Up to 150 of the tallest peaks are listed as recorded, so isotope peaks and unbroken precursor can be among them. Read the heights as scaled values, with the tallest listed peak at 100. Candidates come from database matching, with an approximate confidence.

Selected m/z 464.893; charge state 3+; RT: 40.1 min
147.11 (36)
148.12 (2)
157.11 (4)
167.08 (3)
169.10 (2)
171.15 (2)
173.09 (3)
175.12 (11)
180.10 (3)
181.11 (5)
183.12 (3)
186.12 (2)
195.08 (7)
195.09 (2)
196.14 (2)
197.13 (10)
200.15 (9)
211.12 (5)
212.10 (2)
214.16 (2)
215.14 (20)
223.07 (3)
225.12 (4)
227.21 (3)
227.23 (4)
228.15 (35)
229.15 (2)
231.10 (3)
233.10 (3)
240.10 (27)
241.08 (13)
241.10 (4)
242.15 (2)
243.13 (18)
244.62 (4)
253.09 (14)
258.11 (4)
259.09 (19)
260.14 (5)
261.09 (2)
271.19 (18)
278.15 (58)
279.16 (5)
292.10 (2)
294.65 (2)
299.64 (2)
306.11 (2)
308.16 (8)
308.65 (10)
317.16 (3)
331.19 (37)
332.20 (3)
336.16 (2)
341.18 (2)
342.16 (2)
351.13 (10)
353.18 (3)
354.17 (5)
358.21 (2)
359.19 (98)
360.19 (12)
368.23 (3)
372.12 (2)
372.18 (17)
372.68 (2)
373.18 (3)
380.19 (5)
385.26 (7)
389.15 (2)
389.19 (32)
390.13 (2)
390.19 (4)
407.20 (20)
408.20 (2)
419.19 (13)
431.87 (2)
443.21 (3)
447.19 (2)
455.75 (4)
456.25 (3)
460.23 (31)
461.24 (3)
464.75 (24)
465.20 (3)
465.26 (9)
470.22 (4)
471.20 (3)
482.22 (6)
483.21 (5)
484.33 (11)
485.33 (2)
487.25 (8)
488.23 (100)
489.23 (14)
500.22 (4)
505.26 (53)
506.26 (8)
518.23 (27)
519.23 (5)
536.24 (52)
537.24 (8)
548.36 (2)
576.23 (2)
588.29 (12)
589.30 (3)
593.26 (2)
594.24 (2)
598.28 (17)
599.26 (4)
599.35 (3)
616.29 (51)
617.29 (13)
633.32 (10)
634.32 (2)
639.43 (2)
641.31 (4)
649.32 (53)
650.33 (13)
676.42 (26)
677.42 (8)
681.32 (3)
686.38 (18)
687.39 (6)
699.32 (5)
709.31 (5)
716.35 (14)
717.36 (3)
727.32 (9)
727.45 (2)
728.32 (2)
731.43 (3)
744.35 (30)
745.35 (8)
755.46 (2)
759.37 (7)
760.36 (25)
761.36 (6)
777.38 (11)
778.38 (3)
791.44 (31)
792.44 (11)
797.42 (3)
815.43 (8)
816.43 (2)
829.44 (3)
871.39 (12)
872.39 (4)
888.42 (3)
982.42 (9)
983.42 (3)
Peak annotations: y1 +K 147.11; y2 +M 278.15; y3 +E 407.20; y4 +E 536.24; y5 +L 649.32; y6 +Q 777.38; b2 +RA 228.15; b3 +M 359.19; b3²⁺ 180.10; b4 +E 488.23; b4²⁺ 244.62; b5 +Q 616.29; b5²⁺ 308.65; b6 +Q 744.35; y2-H2O 260.14; y3-H2O 389.19; y4-H2O 518.23; y6-H2O 759.37; y6-NH3 760.36; y6-H2O²⁺ 380.19; y7-NH3 888.42; b2-NH3 211.12; b3-H2O 341.18; b3-NH3 342.16; b4-H2O 470.22; b4-NH3 471.20; b5-H2O 598.28; b5-NH3 599.26; b5-H2O²⁺ 299.64; b6-NH3 727.32; a2 200.15; a3 331.19; a4 460.23; a5 588.29; a6 716.35; int. QL-CO 214.16; int. LE-CO 215.14; int. LE-H2O 225.12; int. EE-CO 231.10; int. ME-CO 233.10; int. EQ-H2O 240.10; int. EE-H2O 241.08; int. QL 242.15; int. LE 243.13; int. EQ 258.11; int. EE 259.09; int. ME 261.09; int. LEE-H2O 354.17; int. EEM-H2O 372.12; int. LEE 372.18; int. EEM 390.13; y1 isotope 148.12; b2 isotope 229.15; int. EQ-H2O isotope 241.10; y2 isotope 279.16; a3 isotope 332.20; b3 isotope 360.19; int. LEE isotope 373.18; y3-H2O isotope 390.19; y3 isotope 408.20; a4 isotope 461.24; b4 isotope 489.23; y4-H2O isotope 519.23; y4 isotope 537.24; a5 isotope 589.30; b5 isotope 617.29; y5 isotope 650.33; a6 isotope 717.36; b6-NH3 isotope 728.32; b6 isotope 745.35; y6-NH3 isotope 761.36; y6 isotope 778.38
Proposed peptides:
1) RAMEQQLEEMK: 0.99
Mods: none; Calculated monoisotopic mass: 1391.6537 Da; From protein: Myosin-9 isoform X1 (myh9b, A0AC58J082)

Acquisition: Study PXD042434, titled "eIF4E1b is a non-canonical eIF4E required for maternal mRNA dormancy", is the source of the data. The sample was sourced from Danio rerio. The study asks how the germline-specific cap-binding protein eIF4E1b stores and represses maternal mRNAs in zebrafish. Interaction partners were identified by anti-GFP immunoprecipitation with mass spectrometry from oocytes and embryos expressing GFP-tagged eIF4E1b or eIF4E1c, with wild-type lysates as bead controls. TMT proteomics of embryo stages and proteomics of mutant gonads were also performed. Proteolytic enzyme: trypsin. MS2 fragmentation method: HCD.